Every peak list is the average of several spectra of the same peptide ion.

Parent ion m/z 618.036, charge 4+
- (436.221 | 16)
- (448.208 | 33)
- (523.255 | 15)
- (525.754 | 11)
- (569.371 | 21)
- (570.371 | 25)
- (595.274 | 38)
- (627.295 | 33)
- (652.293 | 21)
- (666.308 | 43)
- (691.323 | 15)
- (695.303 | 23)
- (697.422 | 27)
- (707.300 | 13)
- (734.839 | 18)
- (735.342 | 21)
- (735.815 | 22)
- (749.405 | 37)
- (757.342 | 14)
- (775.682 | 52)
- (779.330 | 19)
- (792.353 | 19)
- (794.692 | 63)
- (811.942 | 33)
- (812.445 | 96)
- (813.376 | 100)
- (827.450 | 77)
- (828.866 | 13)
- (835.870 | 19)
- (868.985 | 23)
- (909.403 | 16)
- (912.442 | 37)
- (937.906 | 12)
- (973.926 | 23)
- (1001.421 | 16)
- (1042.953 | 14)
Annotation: [(448.208, "y4"), (595.274, "y5"), (666.308, "y6"), (813.376, "y7"), (912.442, "y8"), (627.295, "y11^2"), (691.323, "y12^2"), (734.839, "y13^2"), (792.353, "y14^2"), (835.870, "y15^2"), (909.403, "y16^2"), (973.926, "y17^2"), (695.303, "y18^3"), (775.682, "y21^3"), (794.692, "y22^3"), (523.255, "b6"), (652.293, "b7"), (1001.421, "b10"), (779.330, "b15^2"), (828.866, "b16^2"), (937.906, "b18^2"), (735.342, "y13^2 isotope")]
Likeliest peptide: SGGAIHEFSDSQFGHVFAFGESR [secure, 99%]
PTMs: none
Molecular formula: C110H153N31O35
Intensity explained: 60%
Backbone bonds with an ion: 15 of 22

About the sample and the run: Sampled organism(s): Zea mays. The method of fragmentation was CID.